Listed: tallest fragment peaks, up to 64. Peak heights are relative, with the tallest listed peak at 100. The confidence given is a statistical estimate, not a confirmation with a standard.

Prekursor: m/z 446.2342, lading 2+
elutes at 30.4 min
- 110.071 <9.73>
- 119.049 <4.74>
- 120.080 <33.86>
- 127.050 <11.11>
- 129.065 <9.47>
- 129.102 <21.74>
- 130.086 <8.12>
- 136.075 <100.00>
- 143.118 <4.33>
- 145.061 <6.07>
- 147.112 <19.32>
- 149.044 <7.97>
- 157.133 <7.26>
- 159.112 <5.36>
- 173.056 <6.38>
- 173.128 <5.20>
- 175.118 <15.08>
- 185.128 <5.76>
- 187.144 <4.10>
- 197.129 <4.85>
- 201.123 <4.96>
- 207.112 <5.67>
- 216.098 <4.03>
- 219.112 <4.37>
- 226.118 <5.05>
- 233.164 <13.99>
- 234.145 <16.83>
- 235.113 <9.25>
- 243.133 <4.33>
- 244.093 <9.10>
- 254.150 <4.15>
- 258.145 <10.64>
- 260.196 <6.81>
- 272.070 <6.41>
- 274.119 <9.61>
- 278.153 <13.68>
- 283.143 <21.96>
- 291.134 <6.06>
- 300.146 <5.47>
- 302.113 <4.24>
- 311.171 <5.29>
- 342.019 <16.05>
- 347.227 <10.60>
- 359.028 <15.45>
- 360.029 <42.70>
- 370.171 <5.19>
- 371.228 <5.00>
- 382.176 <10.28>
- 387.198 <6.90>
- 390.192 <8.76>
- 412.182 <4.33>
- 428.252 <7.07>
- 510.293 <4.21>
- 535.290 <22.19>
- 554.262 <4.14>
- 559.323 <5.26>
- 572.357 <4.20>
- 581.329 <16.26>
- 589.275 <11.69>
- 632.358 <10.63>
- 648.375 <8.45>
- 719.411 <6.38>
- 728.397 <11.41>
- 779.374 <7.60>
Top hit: YFAYISK 0.99
Mods: none; Precursor mass error: +0.0 ppm; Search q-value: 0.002; Source protein: U3 small nucleolar RNA-associated protein 6 (UTP6, Q02354); Protein's organism: Saccharomyces cerevisiae; Observed mass: 890.454 Da
Assigned peaks: 147.11 y1+ | 234.15 y2+ | 347.23 y3+ | 510.29 y4+ | 581.33 y5+ | 728.40 y6+ | 382.18 b3+ | 129.10 y1-H2O+ | 130.09 y1-NH3+ | 283.14 a2+ | 120.08 immonium F | 136.08 immonium Y

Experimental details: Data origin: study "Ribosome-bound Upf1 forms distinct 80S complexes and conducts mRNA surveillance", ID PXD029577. The biological material was derived from Saccharomyces cerevisiae. The study asks when and how the nonsense-mediated mRNA decay factors Upf1, Upf2 and Upf3 associate with ribosomes in yeast. FLAG-tagged wild-type and mutant Upf proteins were immunopurified with their bound ribosomes, and the input and immunopurified ribosome fractions were analysed by mass spectrometry. Biological triplicates of each strain were measured in technical triplicate. Experimental condition: method: Orbitrap Fusion Lumos, C-terminal FLAG tag dataset. Enzyme used for proteolysis: trypsin.